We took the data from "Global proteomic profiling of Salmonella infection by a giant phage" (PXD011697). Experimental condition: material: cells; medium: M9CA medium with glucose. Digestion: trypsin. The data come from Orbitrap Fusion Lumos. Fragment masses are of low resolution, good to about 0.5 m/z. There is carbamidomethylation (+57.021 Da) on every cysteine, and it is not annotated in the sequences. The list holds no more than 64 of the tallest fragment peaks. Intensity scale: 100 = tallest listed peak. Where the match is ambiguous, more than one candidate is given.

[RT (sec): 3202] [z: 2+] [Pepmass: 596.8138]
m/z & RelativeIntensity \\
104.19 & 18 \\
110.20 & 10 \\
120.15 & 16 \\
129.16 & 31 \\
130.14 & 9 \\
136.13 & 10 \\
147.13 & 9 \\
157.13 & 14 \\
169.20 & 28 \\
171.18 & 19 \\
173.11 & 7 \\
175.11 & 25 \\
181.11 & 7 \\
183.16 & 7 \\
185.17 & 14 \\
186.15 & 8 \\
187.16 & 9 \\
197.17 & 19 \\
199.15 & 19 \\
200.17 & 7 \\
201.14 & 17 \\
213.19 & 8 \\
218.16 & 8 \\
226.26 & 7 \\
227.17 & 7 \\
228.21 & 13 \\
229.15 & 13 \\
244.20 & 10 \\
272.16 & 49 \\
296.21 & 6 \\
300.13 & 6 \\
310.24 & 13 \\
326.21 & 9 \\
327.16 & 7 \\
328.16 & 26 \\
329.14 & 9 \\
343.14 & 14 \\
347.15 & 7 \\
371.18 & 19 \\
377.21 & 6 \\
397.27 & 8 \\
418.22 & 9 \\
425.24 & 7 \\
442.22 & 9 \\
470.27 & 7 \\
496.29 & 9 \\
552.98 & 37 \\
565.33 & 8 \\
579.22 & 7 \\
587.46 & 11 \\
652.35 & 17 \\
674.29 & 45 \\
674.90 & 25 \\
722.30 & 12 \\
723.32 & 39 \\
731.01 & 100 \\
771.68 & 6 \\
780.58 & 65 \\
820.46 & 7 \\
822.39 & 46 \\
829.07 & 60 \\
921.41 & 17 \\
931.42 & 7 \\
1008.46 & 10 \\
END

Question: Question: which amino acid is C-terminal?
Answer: Lysine (K)

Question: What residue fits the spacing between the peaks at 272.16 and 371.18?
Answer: The two peaks differ by 99.02; this matches valine (V), residue mass 99.07.

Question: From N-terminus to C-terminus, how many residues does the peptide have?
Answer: Length: 12 residues.

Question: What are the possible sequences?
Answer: {"GDVVVASFAEAK": "secure"}

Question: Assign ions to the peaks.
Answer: 147.13: y1, 218.16: y2, 347.15: y3, 418.22: y4, 565.33: y5, 652.35: y6, 723.32: y7, 822.39: y8, 921.41: y9, 173.11: b2, 272.16: b3, 371.18: b4, 470.27: b5, 129.16: y1-H2O, 201.14: y2-NH3, 244.20: a3, 343.14: a4, 442.22: a5, 120.15: immonium F

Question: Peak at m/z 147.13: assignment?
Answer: It is y1 at m/z 147.13: the last residue (K), charge 1+.

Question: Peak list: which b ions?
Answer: b2, b3, b4 and b5.

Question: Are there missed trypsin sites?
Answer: None present.

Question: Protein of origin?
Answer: Uncharacterized protein (SPN3US_0074, G5DEG7), residues 105 to 116.